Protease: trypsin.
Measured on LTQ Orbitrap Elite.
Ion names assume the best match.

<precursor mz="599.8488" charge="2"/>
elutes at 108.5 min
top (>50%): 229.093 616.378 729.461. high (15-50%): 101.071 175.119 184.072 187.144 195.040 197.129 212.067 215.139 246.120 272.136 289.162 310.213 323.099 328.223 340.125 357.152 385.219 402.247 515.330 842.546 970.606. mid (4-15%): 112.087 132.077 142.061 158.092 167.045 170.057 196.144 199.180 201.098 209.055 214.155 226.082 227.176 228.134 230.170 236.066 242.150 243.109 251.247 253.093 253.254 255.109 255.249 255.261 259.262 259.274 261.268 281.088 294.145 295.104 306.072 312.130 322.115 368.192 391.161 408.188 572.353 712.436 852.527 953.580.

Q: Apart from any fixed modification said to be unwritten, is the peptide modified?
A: No, there is none to report.

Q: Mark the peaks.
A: y1 +R (175.12), y2 +N (289.16), y3 +L (402.25), y4 +I (515.33), y5 +T (616.38), y6 +I (729.46), y7 +L (842.55), y8 +Q (970.61), b2 +NN (229.09), b3 +Q (357.15), y1-NH3 (158.09), y2-NH3 (272.14), y3-NH3 (385.22), y6-NH3 (712.44), y8-NH3 (953.58), b2-NH3 (212.07), b3-NH3 (340.13), a2 (201.10), internal IT-CO (187.14), internal IT-H2O (197.13), internal LI-CO (199.18), internal QL-CO (214.16), internal IT (215.14), internal LI (227.18), internal LN (228.13), internal QL (242.15), internal NQ (243.11), internal LIT-H2O (310.21), internal LIT (328.22), imm(Q) (101.07), imm(R-NH3) (112.09)

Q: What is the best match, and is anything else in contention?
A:
- NNQLITILNR (99%)

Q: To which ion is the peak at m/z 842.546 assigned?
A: What appears at m/z 842.546 is y7, namely the last 7 residues (LITILNR), charge 1+.